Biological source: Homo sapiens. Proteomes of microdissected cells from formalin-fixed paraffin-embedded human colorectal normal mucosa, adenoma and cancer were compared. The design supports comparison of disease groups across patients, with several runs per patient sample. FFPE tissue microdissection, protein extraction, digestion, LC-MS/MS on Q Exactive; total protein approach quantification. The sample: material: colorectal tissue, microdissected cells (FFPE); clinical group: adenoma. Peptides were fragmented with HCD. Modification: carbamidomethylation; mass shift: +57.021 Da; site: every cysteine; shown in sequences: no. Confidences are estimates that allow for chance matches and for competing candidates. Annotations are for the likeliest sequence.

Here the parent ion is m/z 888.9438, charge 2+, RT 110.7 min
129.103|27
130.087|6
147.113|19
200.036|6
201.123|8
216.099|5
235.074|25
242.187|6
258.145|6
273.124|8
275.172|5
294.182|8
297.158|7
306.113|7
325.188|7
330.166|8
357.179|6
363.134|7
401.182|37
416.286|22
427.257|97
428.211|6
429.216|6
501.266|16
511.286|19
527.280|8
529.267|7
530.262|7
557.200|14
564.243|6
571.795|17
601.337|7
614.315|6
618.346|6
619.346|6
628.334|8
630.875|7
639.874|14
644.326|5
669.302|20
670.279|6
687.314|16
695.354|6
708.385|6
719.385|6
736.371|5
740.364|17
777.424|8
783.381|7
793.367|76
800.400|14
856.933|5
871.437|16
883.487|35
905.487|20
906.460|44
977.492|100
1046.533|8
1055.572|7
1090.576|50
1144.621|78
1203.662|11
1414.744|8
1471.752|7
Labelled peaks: y1 +K = 147.11 | y2 +Q = 275.17 | y8 = 793.37 | y9 +I = 906.46 | y10 +A = 977.49 | y11 +I = 1090.58 | y12 +L = 1203.66 | b2 +SM[Oxidation] = 235.07 | b3 +A = 306.11 | b4 +G = 363.13 | b7 +PNL = 687.31 | b8 +I = 800.40 | b9 +A = 871.44 | y1-H2O = 129.10 | y1-NH3 = 130.09 | y2-NH3 = 258.15 | b6-NH3 = 557.20 | b7-H2O = 669.30 | internal PNL = 325.19
Possible identities:
1. SM[Oxidation]AGPNLIAIGSSESAQK (99%)
PTMs: oxidation on M2; Precursor error: +0.4 ppm; Bonds covered: 10 of 17; From protein: N(G),N(G)-dimethylarginine dimethylaminohydrolase 1 (DDAH1, O94760); Position in protein: 179-196; Organism: Homo sapiens; Stretches of unproven order: S1-M2, P5-N6, G11-A16